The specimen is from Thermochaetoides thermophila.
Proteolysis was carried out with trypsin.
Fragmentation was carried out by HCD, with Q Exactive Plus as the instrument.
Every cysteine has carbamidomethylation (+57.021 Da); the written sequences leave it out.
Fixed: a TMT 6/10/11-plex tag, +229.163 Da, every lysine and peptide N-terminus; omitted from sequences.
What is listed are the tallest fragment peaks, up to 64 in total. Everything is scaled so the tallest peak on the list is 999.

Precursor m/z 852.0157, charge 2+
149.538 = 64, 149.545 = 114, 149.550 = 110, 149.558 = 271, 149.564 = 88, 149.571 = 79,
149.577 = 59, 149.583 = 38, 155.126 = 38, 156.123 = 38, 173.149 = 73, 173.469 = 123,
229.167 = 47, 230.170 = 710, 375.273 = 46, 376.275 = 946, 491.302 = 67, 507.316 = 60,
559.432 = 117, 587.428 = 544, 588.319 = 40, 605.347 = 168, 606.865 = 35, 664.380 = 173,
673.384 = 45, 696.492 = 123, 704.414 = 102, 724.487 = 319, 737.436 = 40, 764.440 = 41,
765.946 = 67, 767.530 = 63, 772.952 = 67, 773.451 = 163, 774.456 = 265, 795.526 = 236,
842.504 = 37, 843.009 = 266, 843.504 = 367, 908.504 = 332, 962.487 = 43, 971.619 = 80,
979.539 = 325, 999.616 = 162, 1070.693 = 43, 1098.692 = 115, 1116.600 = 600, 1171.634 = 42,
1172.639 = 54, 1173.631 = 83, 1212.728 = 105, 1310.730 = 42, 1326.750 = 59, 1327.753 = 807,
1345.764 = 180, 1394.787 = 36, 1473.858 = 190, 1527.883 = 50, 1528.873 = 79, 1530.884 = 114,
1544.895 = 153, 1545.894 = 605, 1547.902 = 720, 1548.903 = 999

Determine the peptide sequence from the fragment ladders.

The precursor ion (m/z 852.0157, charge 2+) has a neutral mass of 1702.017 Da.

The y-ion series, read from the C-terminus, with a start of 19.018 (water plus a proton):
y1 376.275: +357.257 = K(+229.16)
y2 491.302: +115.027 = D
y3 605.347: +114.045 = N
y4 704.414: +99.067 = V
y6 908.504: +204.090 = a gap that could be F + G
y7 979.539: +71.035 = A
y8 1116.600: +137.061 = H
Subtract the last y ion from the whole peptide (MH+): 586.42 = K(+229.16) with the terminal +229.16

b series from the N-terminal end, starting value H+ (1.007):
b1 587.428: +586.421 = K(+229.16) with the terminal +229.16
b2 724.487: +137.059 = H
b3 795.526: +71.039 = A
b5 999.616: +204.090 = a gap that could be F + G
b6 1098.692: +99.076 = V
b7 1212.728: +114.036 = N
b8 1327.753: +115.025 = D
Mass difference, last b ion to MH+ minus H2O: 357.26 = K(+229.16)

These singly charged ions give only part of the sequence: KHA<gap 204.090>VNDK.

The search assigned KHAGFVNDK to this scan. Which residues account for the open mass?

GF accounts for the 204.090 gap (calc. 204.090).
The whole peptide comes to 1702.013 Da, against 1702.017 measured.

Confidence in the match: 0.99
Assigned peaks: 230.170: whole tag; 376.275: y1; 491.302: y2; 559.432: a1; 587.428: b1; 588.319: y3-NH3; 605.347: y3; 606.865: b7++; 664.380: b8++; 696.492: a2; 704.414: y4; 724.487: b2; 767.530: a3; 795.526: b3; 843.009: parent-H2O++; 843.504: parent-NH3++; 908.504: y6; 971.619: a5; 979.539: y7; 999.616: b5; 1070.693: a6; 1098.692: b6; 1116.600: y8; 1212.728: b7; 1310.730: b8-NH3; 1327.753: b8